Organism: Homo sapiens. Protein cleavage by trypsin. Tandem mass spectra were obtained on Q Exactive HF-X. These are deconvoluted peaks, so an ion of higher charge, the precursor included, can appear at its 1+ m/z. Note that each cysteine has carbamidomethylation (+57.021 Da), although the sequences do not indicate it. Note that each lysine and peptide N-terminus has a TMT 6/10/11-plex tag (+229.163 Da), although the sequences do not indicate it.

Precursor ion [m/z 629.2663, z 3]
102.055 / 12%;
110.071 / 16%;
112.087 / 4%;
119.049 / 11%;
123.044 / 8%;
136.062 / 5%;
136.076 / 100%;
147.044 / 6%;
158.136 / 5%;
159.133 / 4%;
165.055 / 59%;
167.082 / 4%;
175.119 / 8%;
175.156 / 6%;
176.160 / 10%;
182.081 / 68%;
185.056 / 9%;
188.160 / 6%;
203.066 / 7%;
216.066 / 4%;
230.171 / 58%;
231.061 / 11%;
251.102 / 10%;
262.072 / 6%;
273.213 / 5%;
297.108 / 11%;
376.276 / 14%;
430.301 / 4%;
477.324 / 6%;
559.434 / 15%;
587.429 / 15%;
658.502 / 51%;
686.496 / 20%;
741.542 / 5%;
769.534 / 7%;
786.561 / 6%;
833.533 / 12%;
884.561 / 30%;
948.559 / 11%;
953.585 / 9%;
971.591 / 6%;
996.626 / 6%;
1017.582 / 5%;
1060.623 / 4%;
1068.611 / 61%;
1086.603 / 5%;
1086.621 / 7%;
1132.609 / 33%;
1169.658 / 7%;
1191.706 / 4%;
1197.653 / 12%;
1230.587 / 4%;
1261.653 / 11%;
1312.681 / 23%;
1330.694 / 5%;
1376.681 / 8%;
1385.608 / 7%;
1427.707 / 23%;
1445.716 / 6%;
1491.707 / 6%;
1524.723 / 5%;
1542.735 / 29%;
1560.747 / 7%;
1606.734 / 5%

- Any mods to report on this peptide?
  Yes, report oxidation on M3 and phosphorylation on S5.

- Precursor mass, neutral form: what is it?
  The neutral mass is 1884.777 Da, from (m/z − 1.00728) × 3.

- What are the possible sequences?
    KVM(ox)DS(ph)DEDDDY (prob. 99%)

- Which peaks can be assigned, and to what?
  102.055 (imm E), 136.076 (imm Y), 182.081 (y1), 230.171 (tag ion), 297.108 (y2), 559.434 (a1), 587.429 (b1), 658.502 (a2), 686.496 (b2), 769.534 (b3-CH4SO), 833.533 (b3), 884.561 (b4-CH4SO), 948.559 (b4), 1017.582 (b5-H3PO4), 1132.609 (b6-H3PO4), 1230.587 (b6), 1261.653 (b7-H3PO4), 1376.681 (b8-H3PO4), 1491.707 (b9-H3PO4), 1606.734 (b10-H3PO4)

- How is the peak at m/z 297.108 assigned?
  The peak at m/z 297.108 is assigned to y2, which represents the last 2 residues (DY), charge 1+.

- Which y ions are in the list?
  y1 and y2.